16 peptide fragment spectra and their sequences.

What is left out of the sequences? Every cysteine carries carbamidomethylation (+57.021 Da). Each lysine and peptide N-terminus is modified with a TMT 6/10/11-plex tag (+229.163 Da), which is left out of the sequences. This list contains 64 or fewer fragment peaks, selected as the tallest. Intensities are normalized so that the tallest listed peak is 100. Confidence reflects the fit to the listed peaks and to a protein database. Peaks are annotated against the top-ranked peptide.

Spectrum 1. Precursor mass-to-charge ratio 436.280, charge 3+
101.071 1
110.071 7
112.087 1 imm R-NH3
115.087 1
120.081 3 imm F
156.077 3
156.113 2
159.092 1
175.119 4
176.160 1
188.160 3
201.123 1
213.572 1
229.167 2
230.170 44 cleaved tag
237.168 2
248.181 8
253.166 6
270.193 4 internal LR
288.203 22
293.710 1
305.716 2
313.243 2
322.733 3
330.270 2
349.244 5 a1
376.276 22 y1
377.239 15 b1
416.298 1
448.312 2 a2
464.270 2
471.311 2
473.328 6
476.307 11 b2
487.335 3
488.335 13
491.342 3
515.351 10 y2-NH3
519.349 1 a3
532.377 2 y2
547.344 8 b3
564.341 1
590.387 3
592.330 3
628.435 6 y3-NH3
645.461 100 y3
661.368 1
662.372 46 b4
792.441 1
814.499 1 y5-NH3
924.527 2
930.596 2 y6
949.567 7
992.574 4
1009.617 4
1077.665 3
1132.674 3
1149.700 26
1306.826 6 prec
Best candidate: FVADLRK
Confidence: almost certain, 99%
Alternatives: none

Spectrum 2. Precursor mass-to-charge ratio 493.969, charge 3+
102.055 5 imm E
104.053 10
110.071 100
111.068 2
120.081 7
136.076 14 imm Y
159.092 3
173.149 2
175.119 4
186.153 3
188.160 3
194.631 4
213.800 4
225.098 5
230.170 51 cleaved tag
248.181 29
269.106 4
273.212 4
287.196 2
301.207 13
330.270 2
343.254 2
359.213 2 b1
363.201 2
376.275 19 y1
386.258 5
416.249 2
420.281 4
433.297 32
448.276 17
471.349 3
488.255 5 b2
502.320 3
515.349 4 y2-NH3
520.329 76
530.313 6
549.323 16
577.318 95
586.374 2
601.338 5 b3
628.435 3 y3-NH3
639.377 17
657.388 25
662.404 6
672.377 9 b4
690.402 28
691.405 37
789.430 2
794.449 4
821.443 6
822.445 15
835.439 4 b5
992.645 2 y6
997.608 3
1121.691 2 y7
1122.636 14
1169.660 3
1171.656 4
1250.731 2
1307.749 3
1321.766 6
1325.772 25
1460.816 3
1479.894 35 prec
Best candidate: EELAYLRK
Confidence: highly likely, 90%
Alternatives: none

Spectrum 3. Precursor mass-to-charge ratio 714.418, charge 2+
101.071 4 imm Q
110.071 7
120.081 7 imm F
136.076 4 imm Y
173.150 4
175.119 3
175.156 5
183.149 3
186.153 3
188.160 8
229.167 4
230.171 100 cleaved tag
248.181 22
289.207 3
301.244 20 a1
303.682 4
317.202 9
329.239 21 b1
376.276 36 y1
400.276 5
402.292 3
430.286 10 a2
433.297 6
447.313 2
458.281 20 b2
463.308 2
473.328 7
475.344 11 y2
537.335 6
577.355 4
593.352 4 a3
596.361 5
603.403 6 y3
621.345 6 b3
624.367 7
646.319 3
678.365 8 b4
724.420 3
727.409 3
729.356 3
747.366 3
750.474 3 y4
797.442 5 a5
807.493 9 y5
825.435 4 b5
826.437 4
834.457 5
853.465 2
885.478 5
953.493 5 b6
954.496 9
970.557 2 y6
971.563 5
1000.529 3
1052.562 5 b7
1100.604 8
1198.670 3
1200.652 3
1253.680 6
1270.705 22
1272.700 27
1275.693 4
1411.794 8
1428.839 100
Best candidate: VEYGFQVK
Confidence: almost certain, 99%
Alternatives: none

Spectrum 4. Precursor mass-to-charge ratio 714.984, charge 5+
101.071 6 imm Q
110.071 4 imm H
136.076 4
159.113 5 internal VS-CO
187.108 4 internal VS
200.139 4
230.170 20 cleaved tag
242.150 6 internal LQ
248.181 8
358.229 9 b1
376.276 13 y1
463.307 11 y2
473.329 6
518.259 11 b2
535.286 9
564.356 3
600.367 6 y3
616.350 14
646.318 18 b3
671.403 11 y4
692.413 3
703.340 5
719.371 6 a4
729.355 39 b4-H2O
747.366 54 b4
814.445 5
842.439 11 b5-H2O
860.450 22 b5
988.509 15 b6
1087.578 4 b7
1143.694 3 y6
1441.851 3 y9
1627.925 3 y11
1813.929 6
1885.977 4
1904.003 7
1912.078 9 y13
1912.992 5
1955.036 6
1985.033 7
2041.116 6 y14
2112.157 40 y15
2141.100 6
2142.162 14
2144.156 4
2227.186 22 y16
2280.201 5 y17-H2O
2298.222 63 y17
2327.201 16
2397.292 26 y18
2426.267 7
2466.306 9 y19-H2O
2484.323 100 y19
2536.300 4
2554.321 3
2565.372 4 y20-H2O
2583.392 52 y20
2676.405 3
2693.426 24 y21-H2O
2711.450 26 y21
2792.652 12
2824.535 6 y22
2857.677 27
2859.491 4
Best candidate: QCQTLQVSVADAEQRGENALKDAHSK
Confidence: almost certain, 99%
Alternatives: none

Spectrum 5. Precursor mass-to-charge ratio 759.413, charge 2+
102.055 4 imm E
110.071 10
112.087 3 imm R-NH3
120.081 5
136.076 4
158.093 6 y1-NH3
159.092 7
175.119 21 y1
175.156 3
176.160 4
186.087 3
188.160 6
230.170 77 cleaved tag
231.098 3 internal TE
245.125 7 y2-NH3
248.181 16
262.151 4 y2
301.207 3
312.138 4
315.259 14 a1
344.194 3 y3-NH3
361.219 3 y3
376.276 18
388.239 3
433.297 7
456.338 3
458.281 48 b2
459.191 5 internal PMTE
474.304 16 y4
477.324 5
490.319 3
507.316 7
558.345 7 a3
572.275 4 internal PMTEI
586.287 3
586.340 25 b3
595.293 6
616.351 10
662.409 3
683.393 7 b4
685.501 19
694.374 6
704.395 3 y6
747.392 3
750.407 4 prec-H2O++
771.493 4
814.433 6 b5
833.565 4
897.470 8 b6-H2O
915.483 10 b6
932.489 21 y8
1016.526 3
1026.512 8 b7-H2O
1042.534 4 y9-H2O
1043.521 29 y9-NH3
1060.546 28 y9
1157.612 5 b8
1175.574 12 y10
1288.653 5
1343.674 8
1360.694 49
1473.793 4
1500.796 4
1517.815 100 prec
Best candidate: LDQPMTEIVSR
Confidence: almost certain, 99%
Alternatives: none

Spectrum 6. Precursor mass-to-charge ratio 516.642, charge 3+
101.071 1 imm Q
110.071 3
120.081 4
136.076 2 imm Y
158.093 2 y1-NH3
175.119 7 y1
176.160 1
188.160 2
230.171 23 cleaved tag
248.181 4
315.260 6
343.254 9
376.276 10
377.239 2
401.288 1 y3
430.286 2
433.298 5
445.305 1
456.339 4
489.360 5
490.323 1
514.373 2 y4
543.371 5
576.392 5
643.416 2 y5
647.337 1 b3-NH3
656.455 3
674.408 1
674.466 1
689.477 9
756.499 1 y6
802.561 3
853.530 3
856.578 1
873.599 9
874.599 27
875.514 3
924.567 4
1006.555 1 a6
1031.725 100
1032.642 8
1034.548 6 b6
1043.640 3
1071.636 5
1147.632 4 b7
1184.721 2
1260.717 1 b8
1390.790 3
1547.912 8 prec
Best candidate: DRYQIELLLR
Confidence: highly likely, 90%
Alternatives: none

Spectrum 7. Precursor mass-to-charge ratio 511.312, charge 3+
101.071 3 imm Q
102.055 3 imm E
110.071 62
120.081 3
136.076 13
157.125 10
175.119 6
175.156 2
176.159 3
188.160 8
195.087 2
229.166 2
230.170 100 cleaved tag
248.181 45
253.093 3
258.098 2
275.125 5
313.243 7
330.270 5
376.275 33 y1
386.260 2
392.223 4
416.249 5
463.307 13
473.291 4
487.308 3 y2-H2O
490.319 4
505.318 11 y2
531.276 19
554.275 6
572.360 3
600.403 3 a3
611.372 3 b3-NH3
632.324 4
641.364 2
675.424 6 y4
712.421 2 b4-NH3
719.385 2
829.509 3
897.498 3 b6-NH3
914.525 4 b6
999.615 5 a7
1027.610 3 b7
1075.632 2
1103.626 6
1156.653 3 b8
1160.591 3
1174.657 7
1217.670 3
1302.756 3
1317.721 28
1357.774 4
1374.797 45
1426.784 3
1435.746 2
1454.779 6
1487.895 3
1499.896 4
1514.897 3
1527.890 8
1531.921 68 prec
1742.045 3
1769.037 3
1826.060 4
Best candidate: LRETQGIEK
Confidence: highly likely, 90%
Alternatives: none

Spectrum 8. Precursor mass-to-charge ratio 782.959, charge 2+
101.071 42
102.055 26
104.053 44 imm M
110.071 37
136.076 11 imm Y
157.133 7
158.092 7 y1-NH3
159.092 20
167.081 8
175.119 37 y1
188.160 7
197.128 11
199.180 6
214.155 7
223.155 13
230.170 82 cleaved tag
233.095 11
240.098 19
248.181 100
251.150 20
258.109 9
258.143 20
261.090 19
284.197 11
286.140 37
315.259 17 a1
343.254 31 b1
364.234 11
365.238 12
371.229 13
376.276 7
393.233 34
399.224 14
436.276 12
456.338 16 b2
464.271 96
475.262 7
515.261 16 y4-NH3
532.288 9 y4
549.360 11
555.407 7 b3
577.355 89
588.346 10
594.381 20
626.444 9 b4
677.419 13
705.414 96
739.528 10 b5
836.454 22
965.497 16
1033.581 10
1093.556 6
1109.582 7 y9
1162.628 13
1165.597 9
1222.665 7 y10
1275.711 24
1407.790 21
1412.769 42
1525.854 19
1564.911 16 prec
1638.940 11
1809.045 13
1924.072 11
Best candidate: LIVALMYPPYR
Confidence: almost certain, 99%
Alternatives: none

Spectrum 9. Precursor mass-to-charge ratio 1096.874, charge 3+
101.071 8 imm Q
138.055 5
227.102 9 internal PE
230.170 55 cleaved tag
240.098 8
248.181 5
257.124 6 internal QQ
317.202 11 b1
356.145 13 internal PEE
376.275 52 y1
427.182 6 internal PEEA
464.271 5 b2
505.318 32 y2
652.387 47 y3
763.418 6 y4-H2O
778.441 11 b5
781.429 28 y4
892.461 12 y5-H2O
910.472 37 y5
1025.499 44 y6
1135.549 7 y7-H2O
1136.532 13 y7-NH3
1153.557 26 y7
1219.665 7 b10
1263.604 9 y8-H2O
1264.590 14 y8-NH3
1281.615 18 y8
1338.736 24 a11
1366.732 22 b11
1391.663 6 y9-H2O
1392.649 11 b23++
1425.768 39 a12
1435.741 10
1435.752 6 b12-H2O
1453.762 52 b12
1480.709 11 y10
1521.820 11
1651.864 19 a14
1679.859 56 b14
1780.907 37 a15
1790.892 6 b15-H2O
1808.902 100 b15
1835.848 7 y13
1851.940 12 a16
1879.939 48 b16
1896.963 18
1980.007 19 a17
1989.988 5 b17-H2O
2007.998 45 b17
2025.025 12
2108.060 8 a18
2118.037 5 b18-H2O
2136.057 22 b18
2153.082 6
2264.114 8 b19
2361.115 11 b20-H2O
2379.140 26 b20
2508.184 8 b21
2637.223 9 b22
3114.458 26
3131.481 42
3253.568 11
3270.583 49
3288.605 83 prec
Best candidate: SFGTRPLSSGFSPEEAQQQDEEFEK
Confidence: almost certain, 99%
Alternatives: none

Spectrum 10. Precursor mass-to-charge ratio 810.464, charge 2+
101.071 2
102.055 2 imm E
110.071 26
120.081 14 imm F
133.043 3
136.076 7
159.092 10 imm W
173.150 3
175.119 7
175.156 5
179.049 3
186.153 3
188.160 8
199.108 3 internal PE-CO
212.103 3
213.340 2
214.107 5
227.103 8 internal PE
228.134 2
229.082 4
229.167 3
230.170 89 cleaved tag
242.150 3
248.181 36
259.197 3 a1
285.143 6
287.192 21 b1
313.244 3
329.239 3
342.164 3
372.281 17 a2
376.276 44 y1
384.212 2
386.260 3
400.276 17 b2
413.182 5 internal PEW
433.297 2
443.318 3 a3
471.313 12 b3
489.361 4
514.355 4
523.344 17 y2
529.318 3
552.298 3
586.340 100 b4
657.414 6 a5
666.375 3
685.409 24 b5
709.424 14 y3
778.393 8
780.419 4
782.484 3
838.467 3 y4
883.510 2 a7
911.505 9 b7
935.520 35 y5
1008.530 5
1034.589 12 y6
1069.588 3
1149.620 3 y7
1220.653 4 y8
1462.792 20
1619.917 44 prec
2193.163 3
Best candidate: GIADVPEWFK
Confidence: almost certain, 99%
Alternatives: none

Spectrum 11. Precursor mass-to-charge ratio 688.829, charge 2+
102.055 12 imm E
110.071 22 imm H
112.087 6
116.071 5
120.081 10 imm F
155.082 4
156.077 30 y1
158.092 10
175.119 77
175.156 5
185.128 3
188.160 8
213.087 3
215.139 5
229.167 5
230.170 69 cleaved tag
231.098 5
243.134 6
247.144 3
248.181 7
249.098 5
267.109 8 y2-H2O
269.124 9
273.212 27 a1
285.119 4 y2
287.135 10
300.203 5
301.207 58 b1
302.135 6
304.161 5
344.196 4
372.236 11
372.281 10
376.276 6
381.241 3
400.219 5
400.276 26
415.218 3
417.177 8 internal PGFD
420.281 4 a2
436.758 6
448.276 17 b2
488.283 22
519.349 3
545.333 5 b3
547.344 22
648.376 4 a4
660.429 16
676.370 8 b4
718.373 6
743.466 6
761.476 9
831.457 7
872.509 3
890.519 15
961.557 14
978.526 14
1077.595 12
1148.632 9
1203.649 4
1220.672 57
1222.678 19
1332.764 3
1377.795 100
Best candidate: AFPMPGFDEH
Confidence: almost certain, 99%
Alternatives: none

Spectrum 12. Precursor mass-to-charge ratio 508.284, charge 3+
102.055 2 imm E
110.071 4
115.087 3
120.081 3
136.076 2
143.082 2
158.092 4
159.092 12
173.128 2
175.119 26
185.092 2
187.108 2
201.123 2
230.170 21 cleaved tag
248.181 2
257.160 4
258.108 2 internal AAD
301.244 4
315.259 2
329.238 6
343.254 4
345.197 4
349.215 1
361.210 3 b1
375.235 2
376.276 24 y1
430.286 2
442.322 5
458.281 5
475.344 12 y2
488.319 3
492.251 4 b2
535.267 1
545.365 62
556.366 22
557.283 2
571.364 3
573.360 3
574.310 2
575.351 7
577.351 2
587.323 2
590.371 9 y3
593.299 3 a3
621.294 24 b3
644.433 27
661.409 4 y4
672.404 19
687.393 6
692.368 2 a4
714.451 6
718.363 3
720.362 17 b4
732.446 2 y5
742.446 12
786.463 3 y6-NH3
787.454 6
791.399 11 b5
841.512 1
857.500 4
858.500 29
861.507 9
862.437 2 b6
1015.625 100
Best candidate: MMEVAAADVK
Confidence: almost certain, 99%
Alternatives: none

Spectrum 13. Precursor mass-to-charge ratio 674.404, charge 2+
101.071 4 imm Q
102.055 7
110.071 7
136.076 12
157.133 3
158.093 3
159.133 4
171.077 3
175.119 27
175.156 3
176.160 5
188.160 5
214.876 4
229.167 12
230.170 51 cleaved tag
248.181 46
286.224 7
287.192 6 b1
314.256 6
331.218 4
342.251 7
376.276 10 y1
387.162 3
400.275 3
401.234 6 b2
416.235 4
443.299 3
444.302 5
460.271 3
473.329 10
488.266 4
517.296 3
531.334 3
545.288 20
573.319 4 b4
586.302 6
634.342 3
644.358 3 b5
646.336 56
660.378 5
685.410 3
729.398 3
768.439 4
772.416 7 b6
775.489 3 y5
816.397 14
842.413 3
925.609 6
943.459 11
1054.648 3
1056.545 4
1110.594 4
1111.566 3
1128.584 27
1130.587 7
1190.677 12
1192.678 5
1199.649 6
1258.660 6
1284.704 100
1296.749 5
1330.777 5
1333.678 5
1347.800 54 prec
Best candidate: GNTAAQLSK
Confidence: highly likely, 90%
Alternatives: none

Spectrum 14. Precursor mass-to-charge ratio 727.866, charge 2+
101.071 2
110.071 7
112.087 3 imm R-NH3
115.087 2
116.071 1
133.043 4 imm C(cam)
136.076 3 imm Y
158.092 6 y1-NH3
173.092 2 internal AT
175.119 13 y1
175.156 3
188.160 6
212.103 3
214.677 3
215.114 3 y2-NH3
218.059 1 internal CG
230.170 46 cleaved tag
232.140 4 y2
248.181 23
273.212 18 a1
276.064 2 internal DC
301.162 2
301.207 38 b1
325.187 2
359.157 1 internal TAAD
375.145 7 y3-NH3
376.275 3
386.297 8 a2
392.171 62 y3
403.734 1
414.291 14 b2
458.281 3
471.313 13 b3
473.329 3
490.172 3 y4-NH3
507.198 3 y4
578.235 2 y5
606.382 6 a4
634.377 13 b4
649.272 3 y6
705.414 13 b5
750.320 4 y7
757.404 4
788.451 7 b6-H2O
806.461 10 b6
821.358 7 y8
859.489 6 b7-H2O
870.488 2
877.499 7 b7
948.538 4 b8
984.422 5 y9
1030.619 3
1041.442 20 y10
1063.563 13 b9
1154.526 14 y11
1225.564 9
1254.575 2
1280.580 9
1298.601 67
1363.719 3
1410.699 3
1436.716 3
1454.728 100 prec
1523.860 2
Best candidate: AIGYATAADCGR
Confidence: almost certain, 99%
Alternatives: none

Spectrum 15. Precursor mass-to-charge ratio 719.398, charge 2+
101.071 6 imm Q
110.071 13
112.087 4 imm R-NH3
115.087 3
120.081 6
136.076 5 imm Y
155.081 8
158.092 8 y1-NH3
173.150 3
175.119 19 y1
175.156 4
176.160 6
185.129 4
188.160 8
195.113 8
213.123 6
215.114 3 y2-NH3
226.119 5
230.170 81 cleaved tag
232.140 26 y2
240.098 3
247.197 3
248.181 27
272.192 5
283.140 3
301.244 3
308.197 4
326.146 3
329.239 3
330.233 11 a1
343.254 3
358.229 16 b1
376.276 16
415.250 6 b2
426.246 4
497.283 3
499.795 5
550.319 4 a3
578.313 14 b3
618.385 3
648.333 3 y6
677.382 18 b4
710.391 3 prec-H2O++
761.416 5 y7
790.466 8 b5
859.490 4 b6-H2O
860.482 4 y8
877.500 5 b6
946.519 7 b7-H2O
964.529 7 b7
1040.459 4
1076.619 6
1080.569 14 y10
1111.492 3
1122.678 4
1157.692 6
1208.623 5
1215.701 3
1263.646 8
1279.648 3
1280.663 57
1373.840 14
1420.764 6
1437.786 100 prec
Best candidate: QGYVLSSIEGR
Confidence: almost certain, 99%
Alternatives: none

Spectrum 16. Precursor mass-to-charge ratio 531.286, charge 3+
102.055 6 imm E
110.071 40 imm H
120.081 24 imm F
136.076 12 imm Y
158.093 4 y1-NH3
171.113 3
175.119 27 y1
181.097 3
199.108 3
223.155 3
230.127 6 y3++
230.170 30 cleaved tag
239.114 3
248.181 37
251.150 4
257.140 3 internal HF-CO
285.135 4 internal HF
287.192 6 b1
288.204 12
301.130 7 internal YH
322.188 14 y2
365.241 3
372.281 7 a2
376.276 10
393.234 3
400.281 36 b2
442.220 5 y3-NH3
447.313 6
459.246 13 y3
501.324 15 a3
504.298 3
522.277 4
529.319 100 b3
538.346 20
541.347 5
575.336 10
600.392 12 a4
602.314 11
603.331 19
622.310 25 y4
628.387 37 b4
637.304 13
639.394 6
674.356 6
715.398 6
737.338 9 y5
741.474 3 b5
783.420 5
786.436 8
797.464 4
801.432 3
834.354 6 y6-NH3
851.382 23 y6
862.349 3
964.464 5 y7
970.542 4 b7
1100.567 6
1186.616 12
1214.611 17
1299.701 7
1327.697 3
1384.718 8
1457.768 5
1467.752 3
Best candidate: GLEVINDYHFR
Confidence: almost certain, 99%
Alternatives: none

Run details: Sample origin: Homo sapiens. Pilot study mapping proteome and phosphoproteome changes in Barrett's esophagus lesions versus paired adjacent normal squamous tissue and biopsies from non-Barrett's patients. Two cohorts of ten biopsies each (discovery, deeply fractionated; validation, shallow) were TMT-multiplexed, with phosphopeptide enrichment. enzyme=trypsin. Mass spectrometer used: Q Exactive HF-X. Peaks come from MaxQuant's processed lists, in which most multiply charged fragments are given as 1+.